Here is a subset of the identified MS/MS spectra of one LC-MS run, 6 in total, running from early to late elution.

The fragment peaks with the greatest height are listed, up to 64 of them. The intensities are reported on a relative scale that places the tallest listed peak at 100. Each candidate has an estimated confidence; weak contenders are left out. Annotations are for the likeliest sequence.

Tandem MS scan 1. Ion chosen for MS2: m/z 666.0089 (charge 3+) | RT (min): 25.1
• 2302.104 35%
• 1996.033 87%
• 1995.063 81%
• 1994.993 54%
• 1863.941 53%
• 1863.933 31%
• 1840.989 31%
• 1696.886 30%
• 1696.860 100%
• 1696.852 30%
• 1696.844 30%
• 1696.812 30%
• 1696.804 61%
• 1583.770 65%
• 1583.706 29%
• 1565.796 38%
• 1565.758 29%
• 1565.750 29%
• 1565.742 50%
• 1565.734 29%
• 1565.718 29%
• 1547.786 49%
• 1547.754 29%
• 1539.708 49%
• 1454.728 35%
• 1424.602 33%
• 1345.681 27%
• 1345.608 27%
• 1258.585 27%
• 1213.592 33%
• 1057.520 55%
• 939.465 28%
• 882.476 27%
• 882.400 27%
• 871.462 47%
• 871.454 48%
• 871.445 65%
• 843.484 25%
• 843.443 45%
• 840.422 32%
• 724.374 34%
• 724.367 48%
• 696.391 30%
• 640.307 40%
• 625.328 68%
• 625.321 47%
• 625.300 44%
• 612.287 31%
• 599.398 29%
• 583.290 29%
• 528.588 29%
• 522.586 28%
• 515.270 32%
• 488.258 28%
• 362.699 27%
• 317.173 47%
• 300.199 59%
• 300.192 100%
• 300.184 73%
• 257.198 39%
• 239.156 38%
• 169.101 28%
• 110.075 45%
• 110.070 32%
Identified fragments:
- y(3) +PAL, 300.192
- y(9), 882.476
- b(4), 488.258
- b(5) +H, 625.321
- b(6)++ +V, 362.699
- b(7) +F, 871.454
- b(8) +W, 1057.520
- b(14), 1583.770
- b(15) +L, 1696.844
- b(14)-H2O, 1565.742
- b(15)-NH3++, 840.422
- parent, 1996.033
- imm H, 110.070
First choice: SPFRHVFWGSGSHTLPAL
ID confidence: strong

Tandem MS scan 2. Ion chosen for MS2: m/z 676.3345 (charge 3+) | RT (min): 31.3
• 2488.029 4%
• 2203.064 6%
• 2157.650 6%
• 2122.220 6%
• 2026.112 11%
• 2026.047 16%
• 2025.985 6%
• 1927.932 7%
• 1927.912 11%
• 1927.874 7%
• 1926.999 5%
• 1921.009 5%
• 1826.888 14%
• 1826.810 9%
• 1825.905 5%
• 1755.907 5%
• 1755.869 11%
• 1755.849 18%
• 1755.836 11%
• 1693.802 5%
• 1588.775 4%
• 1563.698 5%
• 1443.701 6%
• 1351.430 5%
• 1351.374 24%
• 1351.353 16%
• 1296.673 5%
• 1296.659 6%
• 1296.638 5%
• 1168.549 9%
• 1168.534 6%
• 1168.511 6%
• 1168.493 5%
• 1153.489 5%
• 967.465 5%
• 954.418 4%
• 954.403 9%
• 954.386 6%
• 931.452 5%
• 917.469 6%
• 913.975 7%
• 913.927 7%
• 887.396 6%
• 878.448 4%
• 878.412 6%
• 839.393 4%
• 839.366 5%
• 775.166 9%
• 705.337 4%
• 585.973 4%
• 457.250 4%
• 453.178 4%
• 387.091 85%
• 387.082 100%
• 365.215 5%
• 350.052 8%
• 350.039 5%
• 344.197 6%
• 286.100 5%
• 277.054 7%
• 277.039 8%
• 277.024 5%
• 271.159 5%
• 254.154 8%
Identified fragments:
- y(6), 839.366
- y(7) +D, 954.403
- y(9) +TL, 1168.534
- y(10) +K, 1296.638
- y(11) +F, 1443.701
- y(14) +PNT, 1755.836
- y(14)++, 878.412
- y(15) +A, 1826.888
- y(15)++, 913.927
- y(16) +T, 1927.912
- b(16)++, 931.452
- b(3)-H2O, 254.154
First choice: VTAPNTFKTLDSWRDEF
ID confidence: strong

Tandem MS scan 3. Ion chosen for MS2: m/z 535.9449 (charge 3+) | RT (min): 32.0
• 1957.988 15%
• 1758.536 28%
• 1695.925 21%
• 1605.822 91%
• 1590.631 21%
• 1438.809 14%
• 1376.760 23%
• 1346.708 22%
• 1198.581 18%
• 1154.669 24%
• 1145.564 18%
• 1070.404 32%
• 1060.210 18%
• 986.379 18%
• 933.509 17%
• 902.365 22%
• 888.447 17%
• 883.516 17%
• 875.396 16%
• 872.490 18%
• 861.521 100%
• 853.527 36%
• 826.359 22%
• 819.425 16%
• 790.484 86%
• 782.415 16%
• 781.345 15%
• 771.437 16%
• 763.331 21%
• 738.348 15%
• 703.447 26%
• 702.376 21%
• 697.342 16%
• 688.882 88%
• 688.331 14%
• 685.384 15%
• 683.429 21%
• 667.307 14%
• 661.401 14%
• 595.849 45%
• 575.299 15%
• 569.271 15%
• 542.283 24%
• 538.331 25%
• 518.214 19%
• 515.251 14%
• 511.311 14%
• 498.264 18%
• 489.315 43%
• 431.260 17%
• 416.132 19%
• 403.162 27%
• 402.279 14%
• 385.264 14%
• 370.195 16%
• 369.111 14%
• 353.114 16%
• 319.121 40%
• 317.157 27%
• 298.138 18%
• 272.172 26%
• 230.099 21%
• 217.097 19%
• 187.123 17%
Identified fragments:
- y(3) +KVR, 402.279
- y(4) +S, 489.315
- y(6) +TL, 703.447
- y(7) +S, 790.484
- y(8) +A, 861.521
- y(8)++, 431.260
- y(10)++ +TL, 538.331
- y(11)++ +D, 595.849
- y(12) +W, 1376.760
- y(12)++, 688.882
- parent, 1605.822
- internal-WDT, 403.162
First choice: DNWDTLASTLSKVR
ID confidence: very strong

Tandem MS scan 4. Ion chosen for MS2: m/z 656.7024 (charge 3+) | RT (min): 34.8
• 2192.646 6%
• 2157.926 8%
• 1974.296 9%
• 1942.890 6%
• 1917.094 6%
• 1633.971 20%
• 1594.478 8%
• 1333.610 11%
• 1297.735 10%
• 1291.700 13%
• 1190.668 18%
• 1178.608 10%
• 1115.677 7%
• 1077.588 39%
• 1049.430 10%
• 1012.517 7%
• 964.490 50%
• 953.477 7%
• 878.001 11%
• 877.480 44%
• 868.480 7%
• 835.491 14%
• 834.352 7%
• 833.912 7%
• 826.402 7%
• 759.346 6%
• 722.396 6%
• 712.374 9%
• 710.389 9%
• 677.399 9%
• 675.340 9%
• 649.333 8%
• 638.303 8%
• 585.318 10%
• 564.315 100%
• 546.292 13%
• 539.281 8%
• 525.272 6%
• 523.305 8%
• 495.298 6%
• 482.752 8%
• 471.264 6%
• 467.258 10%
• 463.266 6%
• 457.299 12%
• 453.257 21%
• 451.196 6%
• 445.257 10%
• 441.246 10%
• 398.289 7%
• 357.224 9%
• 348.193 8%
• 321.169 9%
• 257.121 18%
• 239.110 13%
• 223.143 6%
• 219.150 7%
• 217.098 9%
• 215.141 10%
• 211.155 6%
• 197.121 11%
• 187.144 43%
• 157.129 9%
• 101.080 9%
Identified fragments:
- y(2) +HT, 257.121
- y(4) +PL, 467.258
- y(5) +P, 564.315
- y(6) +I, 677.399
- y(10), 1077.588
- y(16)++, 877.480
- b(2) +TL, 215.141
- b(6)++, 348.193
- b(11), 1178.608
- b(12) +I, 1291.700
- y(2)-H2O, 239.110
- y(5)-H2O, 546.292
- y(16)-H2O++, 868.480
- a(2), 187.144
First choice: TLPVFHPVTGEIIPPLHT
ID confidence: strong

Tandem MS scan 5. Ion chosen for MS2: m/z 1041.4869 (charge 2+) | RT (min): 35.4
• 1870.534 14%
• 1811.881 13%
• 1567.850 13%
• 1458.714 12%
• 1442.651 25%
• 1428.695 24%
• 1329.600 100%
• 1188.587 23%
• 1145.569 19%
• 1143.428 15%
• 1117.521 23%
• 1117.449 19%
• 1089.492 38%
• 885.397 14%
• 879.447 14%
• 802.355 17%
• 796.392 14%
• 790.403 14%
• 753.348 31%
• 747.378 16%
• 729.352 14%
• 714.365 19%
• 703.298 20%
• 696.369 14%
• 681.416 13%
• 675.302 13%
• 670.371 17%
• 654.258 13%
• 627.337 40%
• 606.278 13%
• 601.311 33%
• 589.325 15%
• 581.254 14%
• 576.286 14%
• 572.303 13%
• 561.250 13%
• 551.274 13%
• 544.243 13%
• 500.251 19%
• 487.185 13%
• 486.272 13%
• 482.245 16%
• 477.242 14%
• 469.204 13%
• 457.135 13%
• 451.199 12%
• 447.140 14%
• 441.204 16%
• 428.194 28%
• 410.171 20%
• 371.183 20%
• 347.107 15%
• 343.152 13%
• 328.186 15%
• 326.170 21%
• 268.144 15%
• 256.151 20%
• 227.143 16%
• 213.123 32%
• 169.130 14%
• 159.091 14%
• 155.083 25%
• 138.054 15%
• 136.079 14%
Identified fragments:
- y(2) +PP, 213.123
- y(6), 703.298
- y(7) +V, 802.355
- y(12), 1329.600
- y(13) +V, 1428.695
- b(2) +GP, 155.083
- b(4) +WS, 428.194
- b(7) +PEV, 753.348
- internal-PEV, 326.170
- internal-PSTLEV, 627.337
- imm W, 159.091
First choice: GPWSPEVPSTLEVYSCHPP
ID confidence: strong

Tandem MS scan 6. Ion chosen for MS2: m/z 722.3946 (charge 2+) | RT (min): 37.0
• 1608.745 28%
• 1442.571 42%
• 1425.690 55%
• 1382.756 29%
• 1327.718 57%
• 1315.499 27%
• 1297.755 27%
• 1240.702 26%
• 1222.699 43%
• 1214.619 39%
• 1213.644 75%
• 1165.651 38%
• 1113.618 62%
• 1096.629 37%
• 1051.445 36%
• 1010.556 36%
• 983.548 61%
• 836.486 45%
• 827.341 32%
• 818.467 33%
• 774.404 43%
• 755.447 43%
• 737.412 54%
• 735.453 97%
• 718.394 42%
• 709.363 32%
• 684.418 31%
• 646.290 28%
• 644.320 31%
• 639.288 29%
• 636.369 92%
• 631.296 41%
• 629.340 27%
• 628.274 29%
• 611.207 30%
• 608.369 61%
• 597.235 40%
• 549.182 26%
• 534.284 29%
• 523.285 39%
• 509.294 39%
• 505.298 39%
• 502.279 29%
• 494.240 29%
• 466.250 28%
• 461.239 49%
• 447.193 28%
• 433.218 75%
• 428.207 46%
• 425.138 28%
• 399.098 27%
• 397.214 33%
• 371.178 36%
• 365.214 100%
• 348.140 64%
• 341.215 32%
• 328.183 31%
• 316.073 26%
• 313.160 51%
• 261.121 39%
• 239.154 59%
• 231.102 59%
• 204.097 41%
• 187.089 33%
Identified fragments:
- y(2) +GQ, 204.097
- y(3) +G, 261.121
- y(5) +LS, 461.239
- y(7) +TF, 709.363
- b(4), 365.214
- b(8), 735.453
- b(9) +T, 836.486
- b(10) +F, 983.548
- b(11) +L, 1096.629
- b(13) +SG, 1240.702
- b(9)-H2O, 818.467
- b(12)-H2O, 1165.651
- b(13)-H2O, 1222.699
- internal-PPAVTG, 523.285
First choice: VPPAVTGITFLSGGQ
ID confidence: very strong

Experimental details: The sample was sourced from Homo sapiens. Recorded for this sample: run type: fraction series; strain: IHW09052; material: HLA-homozygous B lymphoblastoid cells; medium: RPMI with 15% fetal bovine serum and sodium pyruvate; extract: HLA-DQ-bound peptides (SPVL3 antibody affinity eluate); fraction: RP-HPLC fraction 24. The peptides were measured without protease digestion. The measurements were made on TripleTOF 5600.